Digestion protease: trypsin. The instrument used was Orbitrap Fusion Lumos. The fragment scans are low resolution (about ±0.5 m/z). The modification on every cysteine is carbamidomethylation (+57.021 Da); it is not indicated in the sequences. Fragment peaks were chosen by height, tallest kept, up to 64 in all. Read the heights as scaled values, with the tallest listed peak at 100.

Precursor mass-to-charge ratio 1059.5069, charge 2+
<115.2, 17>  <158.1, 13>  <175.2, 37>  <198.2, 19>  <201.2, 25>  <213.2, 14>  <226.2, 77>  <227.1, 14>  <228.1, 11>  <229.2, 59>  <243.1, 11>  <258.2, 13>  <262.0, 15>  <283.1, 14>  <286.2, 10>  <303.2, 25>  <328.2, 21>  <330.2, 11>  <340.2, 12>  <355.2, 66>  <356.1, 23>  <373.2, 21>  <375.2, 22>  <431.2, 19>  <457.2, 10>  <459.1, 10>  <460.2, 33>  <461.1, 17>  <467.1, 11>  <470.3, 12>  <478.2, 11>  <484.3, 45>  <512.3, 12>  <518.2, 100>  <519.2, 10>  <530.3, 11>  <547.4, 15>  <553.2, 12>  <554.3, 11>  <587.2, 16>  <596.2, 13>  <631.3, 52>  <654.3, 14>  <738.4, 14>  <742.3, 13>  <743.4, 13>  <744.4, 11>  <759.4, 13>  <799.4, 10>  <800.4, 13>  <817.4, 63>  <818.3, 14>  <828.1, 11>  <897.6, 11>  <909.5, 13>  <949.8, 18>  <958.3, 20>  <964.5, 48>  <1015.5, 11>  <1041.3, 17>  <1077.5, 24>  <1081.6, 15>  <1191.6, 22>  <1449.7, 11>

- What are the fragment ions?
  158.1,a2 or y1-NH3
175.2,y1
283.1,b3
303.2,y3
431.2,y4
512.3,a5
518.2,y5
519.2,y5 M+1
596.2,y10^2
631.3,y6
799.4,y7-H2O
800.4,y7-NH3
817.4,y7
818.3,y7 M+1
964.5,y8
1041.3,b10
1077.5,y9
1191.6,y10
1449.7,y13

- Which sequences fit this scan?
  NAPQEESGNNLFWISQGAR
Certainty: 0.99

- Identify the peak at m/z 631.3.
  m/z 631.3 is identified as y6, representing the last 6 residues (ISQGAR), charge 1+.

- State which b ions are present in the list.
  b3 and b10.